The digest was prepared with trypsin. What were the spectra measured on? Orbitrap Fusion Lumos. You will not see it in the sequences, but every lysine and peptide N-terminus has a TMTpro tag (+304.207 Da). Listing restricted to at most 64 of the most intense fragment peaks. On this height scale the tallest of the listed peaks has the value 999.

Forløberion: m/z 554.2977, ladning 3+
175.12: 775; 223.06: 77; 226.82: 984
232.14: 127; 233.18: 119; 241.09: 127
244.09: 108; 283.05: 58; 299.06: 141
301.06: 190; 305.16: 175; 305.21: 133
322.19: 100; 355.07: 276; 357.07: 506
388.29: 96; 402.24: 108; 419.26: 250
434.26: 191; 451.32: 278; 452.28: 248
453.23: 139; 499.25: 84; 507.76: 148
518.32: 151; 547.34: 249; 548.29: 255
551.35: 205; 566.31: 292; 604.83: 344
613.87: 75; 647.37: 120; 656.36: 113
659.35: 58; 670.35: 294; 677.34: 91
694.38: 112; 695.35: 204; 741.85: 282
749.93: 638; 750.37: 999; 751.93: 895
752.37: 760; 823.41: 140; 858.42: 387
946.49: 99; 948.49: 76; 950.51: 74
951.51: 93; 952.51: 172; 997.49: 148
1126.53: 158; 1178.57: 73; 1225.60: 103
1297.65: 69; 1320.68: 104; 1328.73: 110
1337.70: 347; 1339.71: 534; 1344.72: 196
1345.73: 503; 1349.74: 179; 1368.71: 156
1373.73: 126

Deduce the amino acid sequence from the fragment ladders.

Precursor at m/z 554.2977 and 3+, hence neutral mass 1659.871 Da.

Series: y; read from: C-terminus; start: water plus a proton (19.018):
y1 175.12: +156.10 = R
y2 322.19: +147.07 = F
y3 453.23: +131.04 = M
y4 566.31: +113.08 = L/I
y5 695.35: +129.04 = E
y6 858.42: +163.07 = Y
Intact peptide (MH+) less the final y ion: 802.46 = a gap, left open

From the N-terminus, the b series, with one proton (1.007) as its origin:
b1 419.26: +418.25 = N with the terminal +304.21
b2 518.32: +99.06 = V
b3 647.37: +129.05 = E
b 1339.71: +692.34 = a gap, left open
Subtract the last b ion from the whole peptide (MH+, less water): 303.16 = a gap that may be F + R (this step gives no order)

From b 647.37, y 858.42 and the neutral mass: 156.10 = R

Spectrum assigned to NVERYELMFR (calc. 1659.873 Da). Telling L from I takes more than these masses.

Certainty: 99%
Fragment assignments: 175.12: y1, 1339.71: b8, 858.42: y6, 604.83: b7++, 670.35: b8++, 566.31: y4, 548.29: b6++, 419.26: b1, 695.35: y5, 305.16: y2-NH3, 1126.53: y8-NH3, 518.32: b2, 507.76: y7++, 997.49: y7-NH3, 453.23: y3, 305.21: intact tag, 647.37: b3, 402.24: b4++, 1225.60: y9-NH3, 322.19: y2, 677.34: y5-H2O, 499.25: y7-NH3++